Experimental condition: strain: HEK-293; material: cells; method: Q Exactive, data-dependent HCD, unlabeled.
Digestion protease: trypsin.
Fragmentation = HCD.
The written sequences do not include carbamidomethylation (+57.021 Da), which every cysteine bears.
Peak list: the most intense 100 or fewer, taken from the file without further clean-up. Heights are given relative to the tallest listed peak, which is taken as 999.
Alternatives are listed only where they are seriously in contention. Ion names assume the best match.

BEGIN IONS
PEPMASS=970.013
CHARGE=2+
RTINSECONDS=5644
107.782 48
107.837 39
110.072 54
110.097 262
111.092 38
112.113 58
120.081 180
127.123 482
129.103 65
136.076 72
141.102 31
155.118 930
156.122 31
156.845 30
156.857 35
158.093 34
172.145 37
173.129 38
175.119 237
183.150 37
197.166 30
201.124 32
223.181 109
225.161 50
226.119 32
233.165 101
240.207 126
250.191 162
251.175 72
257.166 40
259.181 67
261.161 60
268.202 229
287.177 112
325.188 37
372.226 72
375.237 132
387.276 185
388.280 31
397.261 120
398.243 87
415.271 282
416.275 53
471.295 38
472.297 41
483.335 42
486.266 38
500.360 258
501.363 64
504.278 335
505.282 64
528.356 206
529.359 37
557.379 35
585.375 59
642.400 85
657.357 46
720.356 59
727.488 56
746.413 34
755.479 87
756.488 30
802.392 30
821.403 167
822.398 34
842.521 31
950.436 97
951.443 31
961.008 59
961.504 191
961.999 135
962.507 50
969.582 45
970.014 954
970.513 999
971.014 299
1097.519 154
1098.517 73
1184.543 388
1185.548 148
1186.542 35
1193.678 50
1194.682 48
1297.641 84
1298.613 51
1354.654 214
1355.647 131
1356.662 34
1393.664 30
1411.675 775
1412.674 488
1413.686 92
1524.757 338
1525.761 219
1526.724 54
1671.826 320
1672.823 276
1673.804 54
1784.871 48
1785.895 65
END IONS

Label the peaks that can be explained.
175.119 [y1 +R], 375.237 [y3 +SL], 504.278 [y4 +E], 720.356 [y6 +TD], 821.403 [y7 +T], 950.436 [y8 +E], 1097.519 [y9 +F], 1184.543 [y10 +S], 1297.641 [y11 +L], 1354.654 [y12 +G], 1411.675 [y13 +G], 1524.757 [y14 +I], 1671.826 [y15 +F], 155.118 [b1 +[Delta:H(2)C(2)]-K], 268.202 [b2 +L], 415.271 [b3 +F], 528.356 [b4 +I], 585.375 [b5 +G], 642.400 [b6 +G], 755.479 [b7 +L], 842.521 [b8 +S], 158.093 [y1-NH3], 486.266 [y4-H2O], 1393.664 [y13-H2O], 250.191 [b2-H2O], 251.175 [b2-NH3], 397.261 [b3-H2O], 398.243 [b3-NH3], 127.123 [a1], 240.207 [a2], 387.276 [a3], 500.360 [a4], 557.379 [a5], 727.488 [a7], 961.008 [p-H2O++], 961.504 [p-NH3++], 970.014 [p++], 173.129 [internal-LS-CO], 201.124 [internal-LS], 233.165 [internal-LF-CO], 261.161 [internal-LF], 120.081 [immonium F], 156.122 [b1 13C], 388.280 [a3 13C], 416.275 [b3 13C], 501.363 [a4 13C], 505.282 [y4 13C], 529.359 [b4 13C], 756.488 [b7 13C], 951.443 [y8 13C], 961.999 [p-NH3++ 13C], 962.507 [p-NH3++ 13C2], 970.513 [p++ 13C], 971.014 [p++ 13C2], 1098.517 [y9 13C], 1185.548 [y10 13C], 1186.542 [y10 13C2], 1355.647 [y12 13C], 1356.662 [y12 13C2], 1412.674 [y13 13C], 1413.686 [y13 13C2], 1525.761 [y14 13C], 1672.823 [y15 13C]

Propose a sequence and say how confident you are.
1. [Delta:H(2)C(2)]-KLFIGGLSFETTDESLR | 90%

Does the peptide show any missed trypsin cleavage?
After K1; 1 in total.

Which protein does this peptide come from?
Heterogeneous nuclear ribonucleoprotein A1 (HNRNPA1, P09651, Homo sapiens), residues 15 to 31; the same sequence is also encoded elsewhere (other genes: 2).

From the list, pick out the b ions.
b1, b2, b3, b4, b5, b6, b7 and b8.

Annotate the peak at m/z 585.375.
Identity of m/z 585.375: b5 - the first 5 residues (KLFIG), charge 1+.